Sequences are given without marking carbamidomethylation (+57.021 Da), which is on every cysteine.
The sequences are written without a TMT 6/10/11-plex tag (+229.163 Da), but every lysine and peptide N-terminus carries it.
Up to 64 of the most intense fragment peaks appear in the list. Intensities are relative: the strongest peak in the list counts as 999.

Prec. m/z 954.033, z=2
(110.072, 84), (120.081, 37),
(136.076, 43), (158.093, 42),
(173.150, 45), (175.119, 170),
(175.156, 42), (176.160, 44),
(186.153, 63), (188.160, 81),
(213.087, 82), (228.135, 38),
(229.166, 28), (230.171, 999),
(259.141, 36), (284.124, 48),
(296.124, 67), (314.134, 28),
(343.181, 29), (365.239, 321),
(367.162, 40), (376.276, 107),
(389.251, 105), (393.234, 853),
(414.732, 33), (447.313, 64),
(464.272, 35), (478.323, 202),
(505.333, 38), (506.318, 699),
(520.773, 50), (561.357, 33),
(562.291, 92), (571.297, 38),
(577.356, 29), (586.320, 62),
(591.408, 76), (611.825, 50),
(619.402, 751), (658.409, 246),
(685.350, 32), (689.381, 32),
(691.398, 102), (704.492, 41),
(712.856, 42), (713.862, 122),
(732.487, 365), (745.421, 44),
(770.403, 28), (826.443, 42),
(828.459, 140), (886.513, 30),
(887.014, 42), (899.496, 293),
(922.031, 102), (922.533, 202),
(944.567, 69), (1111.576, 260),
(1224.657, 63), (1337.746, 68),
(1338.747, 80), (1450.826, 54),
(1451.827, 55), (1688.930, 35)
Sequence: YILLPDAM[Oxidation]NIELTR
Probability: 0.99
Other possibilities: none close
Elemental formula: C83[13C]4H144N19[15N]O25S; Calculated mass: 1906.0437 Da; Protein match: Nebulin (Neb, A0A571BF58); Taxon: Mus musculus
Fragment ions: 175.119 -> y1; 389.251 -> y3; 745.421 -> y6; 393.234 -> b1; 506.318 -> b2; 619.402 -> b3; 732.487 -> b4; 944.567 -> b6; 158.093 -> y1-NH3; 259.141 -> y2-NH3; 828.459 -> y7-CH4SO; 899.496 -> y8-CH4SO; 1111.576 -> y10-CH4SO; 1224.657 -> y11-CH4SO; 1337.746 -> y12-CH4SO; 1450.826 -> y13-CH4SO; 365.239 -> a1; 478.323 -> a2; 591.408 -> a3; 704.492 -> a4; 922.031 -> prec-CH4SO^2; 213.087 -> internal-PD; 228.135 -> internal-NI; 284.124 -> internal-PDA; 136.076 -> immonium Y; 230.171 -> whole tag; 922.533 -> prec-CH4SO^2 isotope; 1338.747 -> y12-CH4SO isotope; 1451.827 -> y13-CH4SO isotope

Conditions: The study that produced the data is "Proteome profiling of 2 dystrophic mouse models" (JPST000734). The sample was sourced from Mus musculus. Recorded for this sample: strain: C57BL/6 background; material: tibialis anterior muscle; health: mixed: healthy and Duchenne muscular dystrophy models; time: 16 weeks of age; multiplexed genotypes: wild type, mdx, mdx52 (3 mice each); fraction: IEF fraction 46. The proteins underwent trypsin digestion. The spectra come from Q Exactive, and fragmentation was by HCD.